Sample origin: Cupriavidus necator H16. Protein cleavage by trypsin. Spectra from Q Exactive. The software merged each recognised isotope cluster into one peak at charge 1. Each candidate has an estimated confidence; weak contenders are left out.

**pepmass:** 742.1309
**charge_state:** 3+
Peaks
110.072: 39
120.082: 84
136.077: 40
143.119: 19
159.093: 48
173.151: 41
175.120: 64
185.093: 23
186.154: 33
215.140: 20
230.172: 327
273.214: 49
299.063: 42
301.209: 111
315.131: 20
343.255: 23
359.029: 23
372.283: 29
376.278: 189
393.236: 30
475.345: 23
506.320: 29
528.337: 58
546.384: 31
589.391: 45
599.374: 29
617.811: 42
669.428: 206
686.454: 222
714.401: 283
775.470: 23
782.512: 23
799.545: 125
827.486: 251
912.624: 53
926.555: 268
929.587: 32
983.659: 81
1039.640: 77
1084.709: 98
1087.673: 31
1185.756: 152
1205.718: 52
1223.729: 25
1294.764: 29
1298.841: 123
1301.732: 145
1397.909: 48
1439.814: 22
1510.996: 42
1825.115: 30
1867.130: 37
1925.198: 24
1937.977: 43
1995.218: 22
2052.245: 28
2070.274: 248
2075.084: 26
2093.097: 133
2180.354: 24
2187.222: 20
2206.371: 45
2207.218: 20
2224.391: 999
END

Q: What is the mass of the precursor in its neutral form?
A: Mass (neutral) 2223.371 Da, computed as (m/z − 1.00728) × 3.

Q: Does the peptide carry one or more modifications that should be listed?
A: Yes. Present: a TMT 6/10/11-plex tag on the N-terminus and a TMT 6/10/11-plex tag on K17.

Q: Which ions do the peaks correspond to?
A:
precursor	2224.391
whole tag	230.172
b5	714.401
b7	926.555
b6	827.486
y4	686.454
y4-NH3	669.428
y1	376.278
y9	1185.756
y5	799.545
y10	1298.841
b1	301.209
y8	1084.709
y7	983.659
b8	1039.640
b3	528.337
y6	912.624
a1	273.214
y11	1397.909
y12	1510.996
y15	1825.115
a2	372.283
b11-H2O	1294.764
b4	599.374
b10-H2O	1223.729
y5-NH3	782.512
internal IT	215.140
internal QAD	315.131

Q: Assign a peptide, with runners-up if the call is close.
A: [TMT6plex]-AVQADIVITTALIPGRK[TMT6plex] (99%)

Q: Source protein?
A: NAD(P) transhydrogenase subunit alpha part 1 (pntAa3, Q0K718), residues 250 to 266 (shared; other genes: 1).

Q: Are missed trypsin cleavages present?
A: 1 skipped, after R16.